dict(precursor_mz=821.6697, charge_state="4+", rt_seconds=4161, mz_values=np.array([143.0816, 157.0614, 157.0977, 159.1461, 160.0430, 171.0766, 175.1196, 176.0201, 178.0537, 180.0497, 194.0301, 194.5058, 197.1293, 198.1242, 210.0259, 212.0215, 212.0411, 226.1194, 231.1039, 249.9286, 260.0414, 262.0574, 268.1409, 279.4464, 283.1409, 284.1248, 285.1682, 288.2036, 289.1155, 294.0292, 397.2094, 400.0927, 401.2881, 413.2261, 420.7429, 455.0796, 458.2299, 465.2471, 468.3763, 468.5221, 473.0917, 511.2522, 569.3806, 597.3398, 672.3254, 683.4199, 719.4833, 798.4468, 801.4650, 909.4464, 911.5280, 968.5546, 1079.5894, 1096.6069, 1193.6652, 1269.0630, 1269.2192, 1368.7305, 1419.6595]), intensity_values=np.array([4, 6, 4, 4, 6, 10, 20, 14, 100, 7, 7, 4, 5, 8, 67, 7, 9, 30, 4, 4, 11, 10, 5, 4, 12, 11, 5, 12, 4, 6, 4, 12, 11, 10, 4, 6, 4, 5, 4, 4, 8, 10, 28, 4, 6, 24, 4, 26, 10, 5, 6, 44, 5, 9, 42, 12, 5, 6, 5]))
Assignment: QRQPPGTQQSHSSPGEITSSPQGLDNPALLR, 0.90
Modified residues: none
Molecular formula: C137H223N45O49
Calculated monoisotopic mass: 3282.6341 Da
Bonds covered: 13 of 30
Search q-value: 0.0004
From protein: Protein DDI1 homolog 2 (DDI2, Q5TDH0)
Location: 109-139
Neutral mass: 3282.650 Da
Order not shown by the fragments: Q1-R2, P4-S13, P14-S20, P27-A28
Peak annotations:
  175.1196 y1
  268.1409 b2-NH3
  283.1409 int PQG
  284.1248 int PGE
  285.1682 b2
  288.2036 y2
  397.2094 int PGEI
  401.2881 y3
  413.2261 b3
  511.2522 int PQGLD
  569.3806 y5
  597.3398 y11^2
  683.4199 y6
  798.4468 y7
  911.5280 y8
  968.5546 y9
  1079.5894 y10-NH3
  1096.6069 y10
  1193.6652 y11
  1419.6595 b13

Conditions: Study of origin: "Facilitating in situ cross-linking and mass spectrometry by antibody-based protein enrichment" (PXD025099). Material from Homo sapiens was analysed. Conditions of this sample: treatment: no cross-linker; extract: anti-CCT antibody immunoprecipitation. Protease for the digest: trypsin. The instrument was Q Exactive HF, and the fragmentation method was HCD.